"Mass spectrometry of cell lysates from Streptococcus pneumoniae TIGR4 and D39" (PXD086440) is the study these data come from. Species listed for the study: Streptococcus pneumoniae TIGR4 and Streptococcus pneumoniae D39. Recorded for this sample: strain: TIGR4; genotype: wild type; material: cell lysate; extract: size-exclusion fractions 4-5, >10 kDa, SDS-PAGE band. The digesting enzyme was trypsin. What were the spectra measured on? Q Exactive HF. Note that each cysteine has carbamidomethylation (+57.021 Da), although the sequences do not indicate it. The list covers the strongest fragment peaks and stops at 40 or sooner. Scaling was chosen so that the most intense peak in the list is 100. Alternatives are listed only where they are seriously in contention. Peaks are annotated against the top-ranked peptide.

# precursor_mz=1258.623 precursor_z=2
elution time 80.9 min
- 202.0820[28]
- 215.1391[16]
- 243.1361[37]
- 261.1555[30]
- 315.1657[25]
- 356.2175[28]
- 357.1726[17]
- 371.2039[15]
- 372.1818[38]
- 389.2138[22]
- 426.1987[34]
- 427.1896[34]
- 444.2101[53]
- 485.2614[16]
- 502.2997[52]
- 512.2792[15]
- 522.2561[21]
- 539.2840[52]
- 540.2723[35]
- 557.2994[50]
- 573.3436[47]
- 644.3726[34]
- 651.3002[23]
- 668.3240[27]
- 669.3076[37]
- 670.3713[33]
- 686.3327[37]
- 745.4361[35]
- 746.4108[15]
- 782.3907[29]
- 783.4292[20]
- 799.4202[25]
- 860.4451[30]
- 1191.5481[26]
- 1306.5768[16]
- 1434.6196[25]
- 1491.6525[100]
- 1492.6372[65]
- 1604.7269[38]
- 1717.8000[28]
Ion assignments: y2 +NK 261.1555, y3 +Q 389.2138, y4 +L 502.2997, y5 +A 573.3436, y6 +A 644.3726, y8 +DT 860.4451, y11 +SED 1191.5481, y12 +D 1306.5768, y14 +GA 1434.6196, y15 +G 1491.6525, y16 +L 1604.7269, y17 +L 1717.8000, b2 +EI 243.1361, b4 +SN 444.2101, b5 +L 557.2994, b6 +E 686.3327, b7 +I 799.4202, y3-H2O 371.2039, y3-NH3 372.1818, b4-H2O 426.1987, b4-NH3 427.1896, b5-H2O 539.2840, b5-NH3 540.2723, b6-H2O 668.3240, b6-NH3 669.3076, b7-NH3 782.3907, a2 215.1391, internal SN 202.0820, internal ISN 315.1657, internal LEI 356.2175
First choice: EISNLEILLGGADSEDDTAALQNK
Reliability: 0.99
Lower-ranked matches: nothing close
Modified residues: none
Elemental formula: C105H174N28O43
Theoretical neutral mass: 2515.2290 Da
Matched intensity: 80%
Bond coverage: 16 of 23
Protein: Pneumococcal surface protein A (pspA, A0A0H2UMZ8)
Protein positions: 396-419
Organism: Streptococcus pneumoniae
Observed mass: 2515.231 Da